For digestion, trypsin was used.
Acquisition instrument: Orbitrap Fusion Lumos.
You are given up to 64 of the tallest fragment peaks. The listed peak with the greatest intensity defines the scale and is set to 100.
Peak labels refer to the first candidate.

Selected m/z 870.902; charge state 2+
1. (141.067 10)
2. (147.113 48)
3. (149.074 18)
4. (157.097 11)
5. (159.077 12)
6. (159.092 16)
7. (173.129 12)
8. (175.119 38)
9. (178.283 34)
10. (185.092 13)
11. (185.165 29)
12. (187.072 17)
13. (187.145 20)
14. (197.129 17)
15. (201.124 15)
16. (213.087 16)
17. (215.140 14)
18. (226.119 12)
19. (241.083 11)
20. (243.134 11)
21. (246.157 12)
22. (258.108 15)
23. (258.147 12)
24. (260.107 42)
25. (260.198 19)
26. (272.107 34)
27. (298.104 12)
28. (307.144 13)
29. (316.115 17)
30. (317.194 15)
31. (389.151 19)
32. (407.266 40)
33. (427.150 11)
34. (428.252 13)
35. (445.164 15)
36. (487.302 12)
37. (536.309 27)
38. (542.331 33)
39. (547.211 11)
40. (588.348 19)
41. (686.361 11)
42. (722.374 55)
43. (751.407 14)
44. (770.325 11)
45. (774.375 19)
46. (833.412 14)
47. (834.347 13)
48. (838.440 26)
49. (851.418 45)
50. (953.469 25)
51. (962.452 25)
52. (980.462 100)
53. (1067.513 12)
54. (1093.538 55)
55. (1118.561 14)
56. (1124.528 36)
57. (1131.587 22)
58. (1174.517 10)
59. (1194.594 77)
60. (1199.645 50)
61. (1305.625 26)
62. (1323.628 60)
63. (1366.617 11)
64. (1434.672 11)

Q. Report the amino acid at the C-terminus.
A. K, that is, lysine.

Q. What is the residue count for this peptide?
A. Residue count: 15.

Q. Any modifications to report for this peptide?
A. None to report.

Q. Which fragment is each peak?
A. 147.113 y1, 260.198 y2, 407.266 y3, 536.309 y4, 722.374 y6, 851.418 y7, 980.462 y8, 1093.538 y9, 1194.594 y10, 1323.628 y11, 159.077 b2, 833.412 y7-H2O, 962.452 y8-H2O, 1305.625 y11-H2O, 1434.672 y12-NH3, 141.067 b2-H2O, 272.107 b3-H2O, 187.072 int EG, 187.145 int TI-CO, 197.129 int TI-H2O, 215.140 int TI, 243.134 int IE, 258.108 int QE, 260.107 int MQ, 298.104 int EEG-H2O, 316.115 int EEG, 389.151 int MQE

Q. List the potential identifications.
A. {"GTMQETIEEGEEFLK": 0.99}

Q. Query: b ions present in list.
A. b2.

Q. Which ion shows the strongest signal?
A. The annotation at m/z 980.462 is y8, which stands for the last 8 residues (EEGEEFLK), charge 1+.

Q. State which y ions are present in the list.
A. y1, y2, y3, y4, y6, y7, y8, y9, y10 and y11.